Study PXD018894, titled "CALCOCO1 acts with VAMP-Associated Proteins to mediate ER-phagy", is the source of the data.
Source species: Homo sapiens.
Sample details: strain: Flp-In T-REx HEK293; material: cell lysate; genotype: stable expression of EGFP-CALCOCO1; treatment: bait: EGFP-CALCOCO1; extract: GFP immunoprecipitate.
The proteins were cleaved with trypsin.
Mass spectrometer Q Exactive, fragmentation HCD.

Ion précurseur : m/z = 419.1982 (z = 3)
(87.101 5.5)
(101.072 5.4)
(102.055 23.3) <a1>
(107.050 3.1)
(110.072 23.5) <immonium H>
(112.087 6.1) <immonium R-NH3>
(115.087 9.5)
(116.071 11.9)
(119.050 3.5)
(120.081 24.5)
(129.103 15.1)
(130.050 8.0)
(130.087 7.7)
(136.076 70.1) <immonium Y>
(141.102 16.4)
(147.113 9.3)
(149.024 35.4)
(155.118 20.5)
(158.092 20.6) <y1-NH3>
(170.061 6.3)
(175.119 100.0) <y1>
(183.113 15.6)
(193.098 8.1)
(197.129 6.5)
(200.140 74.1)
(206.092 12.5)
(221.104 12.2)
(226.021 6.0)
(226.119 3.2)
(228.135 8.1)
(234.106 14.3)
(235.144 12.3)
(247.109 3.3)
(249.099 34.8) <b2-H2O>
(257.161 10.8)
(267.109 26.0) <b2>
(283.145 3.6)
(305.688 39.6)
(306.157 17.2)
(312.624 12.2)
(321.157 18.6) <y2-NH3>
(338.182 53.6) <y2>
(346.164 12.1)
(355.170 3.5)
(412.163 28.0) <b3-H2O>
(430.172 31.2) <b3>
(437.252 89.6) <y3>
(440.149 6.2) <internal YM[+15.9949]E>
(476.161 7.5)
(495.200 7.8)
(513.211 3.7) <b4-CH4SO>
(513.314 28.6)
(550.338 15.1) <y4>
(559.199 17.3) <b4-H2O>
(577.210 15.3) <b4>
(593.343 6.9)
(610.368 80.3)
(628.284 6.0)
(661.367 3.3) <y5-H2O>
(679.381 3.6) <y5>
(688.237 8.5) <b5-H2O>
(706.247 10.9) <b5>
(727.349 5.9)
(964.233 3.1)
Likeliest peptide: EHYM[+15.9949]ELVYR
Estimated confidence: 0.99
Elemental formula: C56H82N14O17S
Monoisotopic mass: 1254.5703 Da
Error: +2.0 ppm
Cleavages seen: 7 of 8
Species: Homo sapiens
Order not fixed by the main ion series: E1-H2